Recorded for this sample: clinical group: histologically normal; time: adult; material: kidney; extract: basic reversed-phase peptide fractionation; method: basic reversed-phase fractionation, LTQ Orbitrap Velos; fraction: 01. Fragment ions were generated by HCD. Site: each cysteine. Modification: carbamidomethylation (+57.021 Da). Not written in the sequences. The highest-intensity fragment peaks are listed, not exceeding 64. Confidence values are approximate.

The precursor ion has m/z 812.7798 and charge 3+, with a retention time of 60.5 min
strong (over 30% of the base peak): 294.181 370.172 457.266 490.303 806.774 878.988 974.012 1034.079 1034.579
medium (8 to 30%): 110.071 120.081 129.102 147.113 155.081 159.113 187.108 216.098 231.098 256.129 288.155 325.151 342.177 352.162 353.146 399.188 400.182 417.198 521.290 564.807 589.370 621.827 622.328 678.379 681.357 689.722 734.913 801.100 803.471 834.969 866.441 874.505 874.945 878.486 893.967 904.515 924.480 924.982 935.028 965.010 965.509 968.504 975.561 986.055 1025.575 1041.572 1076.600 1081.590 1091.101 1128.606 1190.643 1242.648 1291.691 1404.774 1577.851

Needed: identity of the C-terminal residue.
Lysine, written K.

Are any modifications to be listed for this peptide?
No, there is none to report.

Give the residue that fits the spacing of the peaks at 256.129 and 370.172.
Delta = 114.043; match: asparagine (N) (residue mass 114.043).

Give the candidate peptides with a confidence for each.
PGTNPTLSSILLNSHTDVVPVFK
How sure: 99%

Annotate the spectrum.
y19++ isotope 1034.58; y4 490.30; y19++ 1034.08; b4 370.17; y2 294.18; precursor-H2O+++ 806.77; y16++ isotope 878.99; b19++ 974.01; b18++ isotope 924.98; y16++ 878.49; y8 904.52; b3 256.13; b18++ 924.48; y1 147.11; b2 155.08; y19-NH3++ 1025.58; b4-NH3 353.15; b4-H2O 352.16; b13-NH3 1291.69; imm F 120.08; b17++ 874.95; y1-H2O 129.10; y11 1242.65; b19-H2O++ isotope 965.51; b11 1081.59; y9 1041.57; y7 803.47; y17++ 935.03; imm H 110.07; b19-H2O++ 965.01; y15++ 834.97; internal LSS 288.16; y9++ 521.29; y10 1128.61; b10 968.50; y20++ 1091.10; b7 681.36; a4 342.18; y10++ 564.81; y5 589.37; y11++ isotope 622.33; internal TN 216.10; y11++ 621.83; y13++ 734.91

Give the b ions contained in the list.
b2, b3, b4, b7, b10, b11, b17, b18 and b19.

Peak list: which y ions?
y1, y2, y4, y5, y7, y8, y9, y10, y11, y13, y15, y16, y17, y19 and y20.